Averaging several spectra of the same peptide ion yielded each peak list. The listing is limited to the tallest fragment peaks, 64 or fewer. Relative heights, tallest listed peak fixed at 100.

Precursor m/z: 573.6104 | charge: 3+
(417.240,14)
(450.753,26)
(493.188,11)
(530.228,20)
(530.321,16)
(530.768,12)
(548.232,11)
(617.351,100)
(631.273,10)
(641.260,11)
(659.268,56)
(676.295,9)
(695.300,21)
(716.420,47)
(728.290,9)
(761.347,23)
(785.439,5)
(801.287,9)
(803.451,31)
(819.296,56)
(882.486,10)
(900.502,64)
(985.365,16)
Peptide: GHTAYEC[+57.0215]PSVSLIER (0.99)
Monoisotopic mass: 1717.8094 Da
Cleavages seen: 8 of 14
Residues the ladder does not order: G1-Y5, I13-R15
Assigned peaks:
- y5, 617.351
- y8, 900.502
- b6, 659.268
- b7, 819.296
- y6, 716.420
- y7, 803.451
- y8^2, 450.753
- b5, 530.228
- b9-18, 985.365
- y4, 530.321
- y3, 417.240
- y9^2, 530.768
- b6-18, 641.260
- b9-18^2, 493.188
- y8-18, 882.486
- a6, 631.273
- b7-18, 801.287
- y7-18, 785.439

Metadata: The analysed material came from Zea mays. Fragmentation = CID.